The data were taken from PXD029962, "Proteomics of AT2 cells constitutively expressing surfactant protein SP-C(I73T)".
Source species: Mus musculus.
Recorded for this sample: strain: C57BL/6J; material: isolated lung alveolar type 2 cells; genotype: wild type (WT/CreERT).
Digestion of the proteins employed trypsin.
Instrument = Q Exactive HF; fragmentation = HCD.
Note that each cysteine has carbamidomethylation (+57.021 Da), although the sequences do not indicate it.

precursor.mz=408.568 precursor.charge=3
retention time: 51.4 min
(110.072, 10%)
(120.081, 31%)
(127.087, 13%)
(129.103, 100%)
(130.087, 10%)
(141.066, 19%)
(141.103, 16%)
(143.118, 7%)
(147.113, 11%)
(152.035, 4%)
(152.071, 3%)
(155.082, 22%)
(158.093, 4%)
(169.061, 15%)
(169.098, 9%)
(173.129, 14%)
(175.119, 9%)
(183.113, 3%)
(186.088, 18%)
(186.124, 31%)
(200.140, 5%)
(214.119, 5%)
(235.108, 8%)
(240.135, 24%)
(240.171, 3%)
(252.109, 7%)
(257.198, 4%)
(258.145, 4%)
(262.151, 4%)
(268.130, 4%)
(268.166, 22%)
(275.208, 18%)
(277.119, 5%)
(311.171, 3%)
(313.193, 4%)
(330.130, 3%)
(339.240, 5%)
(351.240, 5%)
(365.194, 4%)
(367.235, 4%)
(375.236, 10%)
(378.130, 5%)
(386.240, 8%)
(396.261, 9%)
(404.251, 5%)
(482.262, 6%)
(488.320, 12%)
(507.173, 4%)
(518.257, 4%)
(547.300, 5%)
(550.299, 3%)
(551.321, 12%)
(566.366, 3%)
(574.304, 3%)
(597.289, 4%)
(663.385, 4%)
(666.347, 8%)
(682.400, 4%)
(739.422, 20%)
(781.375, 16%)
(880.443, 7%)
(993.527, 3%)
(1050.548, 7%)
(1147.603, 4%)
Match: NVASLGGHIISR, probability 0.99
Mods: none; Monoisotopic mass: 1222.6782 Da; Share of listed intensity explained: 18%; Bonds covered: 8 of 11; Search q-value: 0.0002; Protein match: Aldehyde oxidase 3 (Aox3, G3X982); Observed mass: 1222.682 Da; Residues the ladder does not order: N1-V2, A3-L5
Peak annotations:
| m/z | ion |
|---|---|
| 110.072 | Imm-H |
| 158.093 | y1-NH3 |
| 175.119 | y1 |
| 186.124 | a2 |
| 214.119 | b2 |
| 262.151 | y2 |
| 268.130 | b3-NH3 |
| 313.193 | y5 2+ |
| 375.236 | y3 |
| 488.320 | y4 |
| 682.400 | y6 |
| 739.422 | y7 |
Probable second peptide in the scan: ANVAKPGLVDDFEKK (4+, m/z 408.48): y1 147.113, b2 186.088, y2 275.208, y3 404.251, y4 551.321, y5 666.347, y6 781.375, y7 880.443, y8 993.527, y9 1050.548, y10 1147.603